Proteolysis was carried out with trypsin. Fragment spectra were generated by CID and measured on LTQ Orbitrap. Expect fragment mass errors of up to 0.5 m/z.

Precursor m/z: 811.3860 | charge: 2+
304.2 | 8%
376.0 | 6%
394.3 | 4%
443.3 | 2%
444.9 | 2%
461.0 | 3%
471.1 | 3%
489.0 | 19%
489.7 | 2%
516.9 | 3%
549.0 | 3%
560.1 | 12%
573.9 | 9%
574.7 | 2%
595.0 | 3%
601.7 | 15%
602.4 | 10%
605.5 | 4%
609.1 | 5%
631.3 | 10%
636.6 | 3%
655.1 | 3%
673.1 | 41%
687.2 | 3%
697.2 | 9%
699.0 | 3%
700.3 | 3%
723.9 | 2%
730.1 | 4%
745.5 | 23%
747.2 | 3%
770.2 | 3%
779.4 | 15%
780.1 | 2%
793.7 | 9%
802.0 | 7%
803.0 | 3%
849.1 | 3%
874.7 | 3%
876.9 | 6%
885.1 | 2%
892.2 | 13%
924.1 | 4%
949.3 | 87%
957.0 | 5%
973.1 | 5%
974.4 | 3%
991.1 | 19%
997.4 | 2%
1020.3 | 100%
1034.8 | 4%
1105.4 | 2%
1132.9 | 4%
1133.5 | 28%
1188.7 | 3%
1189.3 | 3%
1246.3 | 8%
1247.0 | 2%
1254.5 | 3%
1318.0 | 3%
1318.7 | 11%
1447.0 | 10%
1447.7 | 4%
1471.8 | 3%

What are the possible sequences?
IDM(ox)IIAGM(ox)NPTEER
Confidence: 0.99

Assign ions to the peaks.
{"y2": 304.2, "b3": 376.0, "a4": 461.0, "b4-H2O": 471.1, "b4": 489.0, "b5": 602.4, "y5": 631.3, "b6": 673.1, "y12²⁺": 697.2, "b7": 730.1, "y6 or y13-H2O²⁺": 745.5, "y7": 892.2, "y8": 949.3, "b9-NH3": 974.4, "b9": 991.1, "y9": 1020.3, "y10": 1133.5, "b11": 1189.3, "y11": 1246.3, "b12": 1318.7, "b13": 1447.7}

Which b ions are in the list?
b3, b4, b5, b6, b7, b9, b11, b12 and b13.

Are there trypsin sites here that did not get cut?
There are none.